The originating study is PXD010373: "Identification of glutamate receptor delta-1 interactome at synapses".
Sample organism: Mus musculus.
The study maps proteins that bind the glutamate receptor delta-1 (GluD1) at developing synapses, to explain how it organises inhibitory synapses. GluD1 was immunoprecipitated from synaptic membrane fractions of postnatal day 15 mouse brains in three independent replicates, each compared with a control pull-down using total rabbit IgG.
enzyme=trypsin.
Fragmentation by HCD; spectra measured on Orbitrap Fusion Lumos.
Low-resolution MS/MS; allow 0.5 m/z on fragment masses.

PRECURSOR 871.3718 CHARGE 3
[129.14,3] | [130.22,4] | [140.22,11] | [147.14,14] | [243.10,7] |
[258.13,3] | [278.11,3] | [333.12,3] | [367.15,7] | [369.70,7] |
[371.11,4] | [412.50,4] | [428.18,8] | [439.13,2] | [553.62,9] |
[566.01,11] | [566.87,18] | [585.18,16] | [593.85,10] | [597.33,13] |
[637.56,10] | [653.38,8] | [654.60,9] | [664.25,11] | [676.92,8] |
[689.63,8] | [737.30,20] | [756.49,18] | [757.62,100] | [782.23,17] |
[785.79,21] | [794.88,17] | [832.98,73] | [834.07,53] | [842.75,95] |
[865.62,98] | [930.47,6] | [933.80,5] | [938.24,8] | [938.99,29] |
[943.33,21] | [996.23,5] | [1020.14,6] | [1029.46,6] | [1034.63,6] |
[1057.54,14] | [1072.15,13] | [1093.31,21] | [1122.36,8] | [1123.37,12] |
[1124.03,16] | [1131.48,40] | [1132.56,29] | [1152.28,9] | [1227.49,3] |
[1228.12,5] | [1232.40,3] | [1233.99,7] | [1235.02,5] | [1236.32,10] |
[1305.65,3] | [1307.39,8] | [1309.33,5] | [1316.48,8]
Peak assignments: y1-H2O at 129.14, y1-NH3 at 130.22, y1 at 147.14, b2 at 243.10, y3 at 367.15, b3 at 371.11, b4 at 428.18, a7 at 585.18, y13^2 at 653.38, b14^2 at 654.60, y7 at 737.30, p-H2O^3 at 865.62, b20^2 at 938.24, y19^2 at 943.33, y23^2 at 1093.31, b24^2 at 1123.37, b25^2 at 1152.28, y13 at 1305.65, b14 at 1307.39
Possible peptides: {"(+42.01)-AEQGAGGDGHRGGDGATHSDPASDGYK": "high, 90%"}
PTMs: acetylation on the N-terminus
Calculated mass: 2611.0920 Da
Precursor error: +0.6 ppm
Share of listed intensity explained: 27%
Cleavages seen: 9 of 26
From protein: Ensconsin (Map7, O88735)
Position in protein: 2-28
Organism: Mus musculus
Stretches of unproven order: A1-E2, A5-D8, G9-D14, G15-D20, P21-D24